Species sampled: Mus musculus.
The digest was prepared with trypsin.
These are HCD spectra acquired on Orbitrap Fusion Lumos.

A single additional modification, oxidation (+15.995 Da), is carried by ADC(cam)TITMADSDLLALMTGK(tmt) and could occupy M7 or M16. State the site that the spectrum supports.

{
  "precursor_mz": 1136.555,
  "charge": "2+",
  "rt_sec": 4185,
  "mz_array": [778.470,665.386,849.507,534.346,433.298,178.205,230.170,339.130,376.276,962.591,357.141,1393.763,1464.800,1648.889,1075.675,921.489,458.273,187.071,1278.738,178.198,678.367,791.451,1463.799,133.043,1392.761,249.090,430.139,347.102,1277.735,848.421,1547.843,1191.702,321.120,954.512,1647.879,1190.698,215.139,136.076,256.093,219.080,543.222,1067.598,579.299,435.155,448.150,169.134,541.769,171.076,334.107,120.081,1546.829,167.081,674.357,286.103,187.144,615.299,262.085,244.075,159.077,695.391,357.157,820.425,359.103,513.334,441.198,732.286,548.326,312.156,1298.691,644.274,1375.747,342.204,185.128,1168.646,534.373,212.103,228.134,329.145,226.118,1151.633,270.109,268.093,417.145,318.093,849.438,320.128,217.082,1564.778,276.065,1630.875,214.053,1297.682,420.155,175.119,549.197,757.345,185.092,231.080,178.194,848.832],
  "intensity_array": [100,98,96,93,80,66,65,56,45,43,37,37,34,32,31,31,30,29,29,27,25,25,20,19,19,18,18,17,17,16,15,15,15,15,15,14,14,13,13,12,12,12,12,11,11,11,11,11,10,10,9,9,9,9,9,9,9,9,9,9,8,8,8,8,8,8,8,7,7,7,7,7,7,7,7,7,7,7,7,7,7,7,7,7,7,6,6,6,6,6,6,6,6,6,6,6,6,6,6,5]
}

The site that agrees with y4 at 665.386, y5 at 778.470 and y6 at 849.507 is M7 and not M16. The modification is assigned to M7: ADC(cam)TITM(ox)ADSDLLALMTGK(tmt).

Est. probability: 99%
Fragment annotation: y5 = 778.47, y4 = 665.39, y6 = 849.51, y3 = 534.35, y2 = 433.30, tag ion = 230.17, y1 = 376.28, y7 = 962.59, y12 isotope = 1464.80, y8 = 1075.68, b2 = 187.07, y12 = 1463.80, imm C(cam) = 133.04, y11 = 1392.76, int. TM(ox) = 249.09, b4-H2O = 430.14, b3 = 347.10, y10 = 1277.74, y13-CH4SO isotope = 1547.84, y9 isotope = 1191.70, y16-H2O²⁺ = 954.51, y14-CH4SO = 1647.88, y9 = 1190.70, int. TI = 215.14, int. M(ox)A = 219.08, b5-H2O = 543.22, int. TM(ox)AD = 435.16, b4 = 448.15, int. M(ox)AD = 334.11, y13-CH4SO = 1546.83, int. TI-CO = 187.14, int. C(cam)T = 262.09, int. C(cam)T-H2O = 244.08, a2 = 159.08, b6-H2O = 644.27, y11-NH3 = 1375.75, int. DLL = 342.20, int. LA = 185.13, int. DSD = 318.09, int. TM(ox)A = 320.13, int. DC(cam) = 276.07, a4 = 420.16, int. TM(ox)-H2O = 231.08